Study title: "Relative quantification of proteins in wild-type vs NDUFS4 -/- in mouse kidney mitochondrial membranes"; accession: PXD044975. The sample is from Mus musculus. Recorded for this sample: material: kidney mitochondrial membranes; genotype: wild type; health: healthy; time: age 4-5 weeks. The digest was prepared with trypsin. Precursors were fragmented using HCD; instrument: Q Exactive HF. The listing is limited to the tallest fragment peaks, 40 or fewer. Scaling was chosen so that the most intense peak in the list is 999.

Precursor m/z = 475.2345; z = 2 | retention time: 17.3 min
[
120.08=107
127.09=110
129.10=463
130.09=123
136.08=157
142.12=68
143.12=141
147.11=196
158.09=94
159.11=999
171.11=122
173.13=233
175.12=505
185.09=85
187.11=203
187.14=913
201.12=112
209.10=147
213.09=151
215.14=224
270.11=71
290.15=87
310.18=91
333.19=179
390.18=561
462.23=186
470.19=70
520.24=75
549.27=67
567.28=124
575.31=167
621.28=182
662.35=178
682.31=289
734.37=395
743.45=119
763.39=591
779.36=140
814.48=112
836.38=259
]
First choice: LGPN[Deamidated]EQYK
Match confidence: 99%
Molecular formula: C42H64N10O15; Calculated mass: 948.4553 Da; Error: -0.9 ppm; Matched intensity: 32%; From protein: Cytochrome c oxidase subunit NDUFA4 (Ndufa4, Q62425)
Fragment annotation: 147.11 = y1, 310.18 = y2, 567.28 = y4, 682.31 = y5, 779.36 = y6, 390.18 = y6++, 836.38 = y7, 171.11 = b2, 129.10 = y1-H2O, 130.09 = y1-NH3, 549.27 = y4-H2O, 143.12 = a2, 270.11 = internal GPN[Deamidated], 470.19 = internal PN[Deamidated]EQ, 136.08 = imm Y